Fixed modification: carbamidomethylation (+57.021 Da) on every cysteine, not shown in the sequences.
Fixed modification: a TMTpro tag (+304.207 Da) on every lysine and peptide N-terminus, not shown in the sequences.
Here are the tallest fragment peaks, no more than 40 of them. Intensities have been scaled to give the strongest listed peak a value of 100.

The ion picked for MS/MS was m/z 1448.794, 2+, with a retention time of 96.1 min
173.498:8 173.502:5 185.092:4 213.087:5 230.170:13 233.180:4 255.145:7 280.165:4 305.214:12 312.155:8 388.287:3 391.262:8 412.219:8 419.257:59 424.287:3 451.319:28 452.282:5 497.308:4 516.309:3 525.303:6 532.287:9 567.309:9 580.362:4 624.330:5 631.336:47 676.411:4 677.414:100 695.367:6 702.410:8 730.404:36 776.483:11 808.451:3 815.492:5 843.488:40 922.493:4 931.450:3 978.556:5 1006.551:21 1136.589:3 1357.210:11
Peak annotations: 451.32 y1 +K, 580.36 y2 +E, 677.41 y3 +P, 776.48 y4 +V, 419.26 b1 +N, 516.31 b2 +P, 631.34 b3 +D, 730.40 b4 +V, 843.49 b5 +L, 1006.55 b6 +Y, 391.26 a1, 702.41 a4, 815.49 a5, 978.56 a6, 185.09 int PS, 213.09 int PD, 312.16 int PDV, 412.22 int PSLN, 525.30 int PSLNI, 305.21 whole tag
Likeliest peptide: NPDVLYPSLNIGSFDLAVPEK (99%)
Mods: only the fixed ones
Molecular formula: C121[13C]14H212N26[15N]4O39
Theoretical neutral mass: 2895.5879 Da
Intensity explained: 79%
Bond coverage: 10 of 20
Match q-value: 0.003
Protein: Alpha-1,3/1,6-mannosyltransferase ALG2 (Alg2, A6KJG8)

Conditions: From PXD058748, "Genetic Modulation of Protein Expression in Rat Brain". Species of origin: Rattus norvegicus. The sample: material: whole brain. Peptides were generated by digestion with trypsin. Acquisition details: instrument Orbitrap Fusion, fragmentation HCD.